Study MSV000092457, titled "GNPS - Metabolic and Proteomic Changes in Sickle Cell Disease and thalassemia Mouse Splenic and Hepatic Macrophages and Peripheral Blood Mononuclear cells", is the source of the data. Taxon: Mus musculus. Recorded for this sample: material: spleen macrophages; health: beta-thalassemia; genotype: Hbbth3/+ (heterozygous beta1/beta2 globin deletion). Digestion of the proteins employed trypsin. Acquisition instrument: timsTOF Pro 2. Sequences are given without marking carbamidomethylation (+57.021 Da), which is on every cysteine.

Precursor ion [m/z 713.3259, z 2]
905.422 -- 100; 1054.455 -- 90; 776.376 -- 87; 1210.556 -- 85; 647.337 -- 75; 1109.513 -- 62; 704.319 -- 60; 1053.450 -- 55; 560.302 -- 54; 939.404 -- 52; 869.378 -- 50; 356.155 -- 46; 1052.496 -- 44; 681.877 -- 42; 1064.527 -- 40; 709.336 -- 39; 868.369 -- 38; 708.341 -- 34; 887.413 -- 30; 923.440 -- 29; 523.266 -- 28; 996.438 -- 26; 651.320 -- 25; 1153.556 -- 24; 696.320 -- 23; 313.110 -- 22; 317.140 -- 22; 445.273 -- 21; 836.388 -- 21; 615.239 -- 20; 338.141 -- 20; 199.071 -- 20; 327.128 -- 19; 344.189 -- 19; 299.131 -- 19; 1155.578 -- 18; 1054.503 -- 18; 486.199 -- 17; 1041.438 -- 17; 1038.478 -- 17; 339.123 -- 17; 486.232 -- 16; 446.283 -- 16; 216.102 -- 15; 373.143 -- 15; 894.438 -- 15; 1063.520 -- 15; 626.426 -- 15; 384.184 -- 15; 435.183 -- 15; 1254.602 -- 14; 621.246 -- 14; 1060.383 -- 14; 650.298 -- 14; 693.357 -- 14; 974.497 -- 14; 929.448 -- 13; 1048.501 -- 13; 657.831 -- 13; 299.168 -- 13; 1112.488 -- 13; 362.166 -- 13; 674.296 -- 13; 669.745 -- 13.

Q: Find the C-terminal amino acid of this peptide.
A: Residue: lysine (K).

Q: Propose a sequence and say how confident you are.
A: TNTGFEESDGGALK (0.99)

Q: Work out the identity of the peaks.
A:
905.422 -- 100 y9; 1054.455 -- 90 ?; 776.376 -- 87 y8; 1210.556 -- 85 y12; 647.337 -- 75 y7; 1109.513 -- 62 y11; 704.319 -- 60 precursor-18^2; 1053.450 -- 55 ?; 560.302 -- 54 y6; 939.404 -- 52 ?; 869.378 -- 50 ?; 356.155 -- 46 b4-18; 1052.496 -- 44 y10; 681.877 -- 42 ?; 1064.527 -- 40 ?; 709.336 -- 39 ?; 868.369 -- 38 ?; 708.341 -- 34 ?; 887.413 -- 30 y9-18; 923.440 -- 29 ?; 523.266 -- 28 ?; 996.438 -- 26 ?; 651.320 -- 25 ?; 1153.556 -- 24 ?; 696.320 -- 23 ?; 313.110 -- 22 ?; 317.140 -- 22 b3; 445.273 -- 21 y5; 836.388 -- 21 ?; 615.239 -- 20 ?; 338.141 -- 20 ?; 199.071 -- 20 b2-17; 327.128 -- 19 ?; 344.189 -- 19 ?; 299.131 -- 19 b3-18; 1155.578 -- 18 ?; 1054.503 -- 18 ?; 486.199 -- 17 ?; 1041.438 -- 17 ?; 1038.478 -- 17 ?; 339.123 -- 17 ?; 486.232 -- 16 ?; 446.283 -- 16 ?; 216.102 -- 15 b2; 373.143 -- 15 ?; 894.438 -- 15 ?; 1063.520 -- 15 ?; 626.426 -- 15 ?; 384.184 -- 15 ?; 435.183 -- 15 ?; 1254.602 -- 14 ?; 621.246 -- 14 ?; 1060.383 -- 14 ?; 650.298 -- 14 ?; 693.357 -- 14 ?; 974.497 -- 14 ?; 929.448 -- 13 ?; 1048.501 -- 13 ?; 657.831 -- 13 ?; 299.168 -- 13 ?; 1112.488 -- 13 ?; 362.166 -- 13 ?; 674.296 -- 13 ?; 669.745 -- 13 ?.

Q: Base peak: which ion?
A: m/z 905.422 is labelled y9, which refers to the last 9 residues (EESDGGALK), charge 1+.

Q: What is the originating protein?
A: Serine/threonine-protein phosphatase 6 regulatory ankyrin repeat subunit B (Ankrd44, B2RXR6), residues 555 to 568.

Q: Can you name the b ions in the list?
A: b2 and b3.